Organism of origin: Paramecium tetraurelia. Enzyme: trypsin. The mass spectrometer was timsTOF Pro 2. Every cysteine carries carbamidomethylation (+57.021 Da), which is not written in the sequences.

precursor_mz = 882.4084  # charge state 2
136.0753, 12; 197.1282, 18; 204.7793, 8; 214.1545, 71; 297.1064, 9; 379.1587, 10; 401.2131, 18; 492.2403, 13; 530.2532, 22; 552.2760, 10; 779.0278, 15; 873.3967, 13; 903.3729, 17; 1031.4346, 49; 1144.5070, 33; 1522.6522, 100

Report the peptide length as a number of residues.
Residues: 14.

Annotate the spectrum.
immonium Y (136.0753) | a2 (214.1545) | SYQ internal (379.1587) | y3 (401.2131) | b4 (492.2403) | y4 (530.2532) | precursor-H2O²⁺ (873.3967) | y7 (903.3729) | y8 (1031.4346) | y9 (1144.5070) | y12 (1522.6522)

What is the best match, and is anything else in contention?
QISYQLQEEDEPER, probability 99%

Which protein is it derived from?
FACT complex subunit (GSPATT00031143001, A0BQU7), residues 408 to 421 (shared; other genes: 1).

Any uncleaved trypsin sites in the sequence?
Zero missed sites.

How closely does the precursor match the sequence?
The calculated m/z is 882.4078, so the error is +0.7 ppm.